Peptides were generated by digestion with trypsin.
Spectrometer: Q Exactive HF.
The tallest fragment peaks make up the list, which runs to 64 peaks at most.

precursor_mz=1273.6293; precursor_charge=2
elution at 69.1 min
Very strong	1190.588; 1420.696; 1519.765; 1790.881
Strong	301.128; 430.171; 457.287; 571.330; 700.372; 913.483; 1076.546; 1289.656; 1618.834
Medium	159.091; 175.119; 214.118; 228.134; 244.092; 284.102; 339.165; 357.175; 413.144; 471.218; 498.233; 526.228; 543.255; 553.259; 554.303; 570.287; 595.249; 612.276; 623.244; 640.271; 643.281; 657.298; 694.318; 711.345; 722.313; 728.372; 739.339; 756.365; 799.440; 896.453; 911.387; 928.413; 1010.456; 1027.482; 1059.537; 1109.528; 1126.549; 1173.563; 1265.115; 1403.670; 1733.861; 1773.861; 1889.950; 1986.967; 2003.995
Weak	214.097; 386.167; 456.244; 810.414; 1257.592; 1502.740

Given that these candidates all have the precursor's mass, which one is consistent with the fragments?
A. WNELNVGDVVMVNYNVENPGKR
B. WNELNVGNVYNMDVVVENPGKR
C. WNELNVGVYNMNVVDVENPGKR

Candidate A. b and y ions matched to peaks: 25 for A, 15 for B and 14 for C.

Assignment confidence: 99%
Annotation: 175.119 (y1); 457.287 (y4); 571.330 (y5); 700.372 (y6); 799.440 (y7); 913.483 (y8); 1076.546 (y9); 1190.588 (y10); 1289.656 (y11); 1420.696 (y12); 1519.765 (y13); 1618.834 (y14); 1733.861 (y15); 1790.881 (y16); 1889.950 (y17); 2003.995 (y18); 301.128 (b2); 430.171 (b3); 543.255 (b4); 657.298 (b5); 756.365 (b6); 928.413 (b8); 1027.482 (b9); 1126.549 (b10); 1257.592 (b11); 554.303 (y5-NH3); 896.453 (y8-NH3); 1173.563 (y10-NH3); 1403.670 (y12-NH3); 1502.740 (y13-NH3); 1773.861 (y16-NH3); 1986.967 (y18-NH3); 284.102 (b2-NH3); 413.144 (b3-NH3); 526.228 (b4-NH3); 640.271 (b5-NH3); 739.339 (b6-NH3); 911.387 (b8-NH3); 1010.456 (b9-NH3); 1109.528 (b10-NH3); 728.372 (a6); 1265.115 (parent-NH3 2+); 214.118 (internal NV); 228.134 (internal LN); 244.092 (internal NE); 339.165 (internal NEL-H2O); 357.175 (internal NEL); 386.167 (internal NVGD); 456.244 (internal ELNV); 471.218 (internal NELN); 159.091 (W immonium)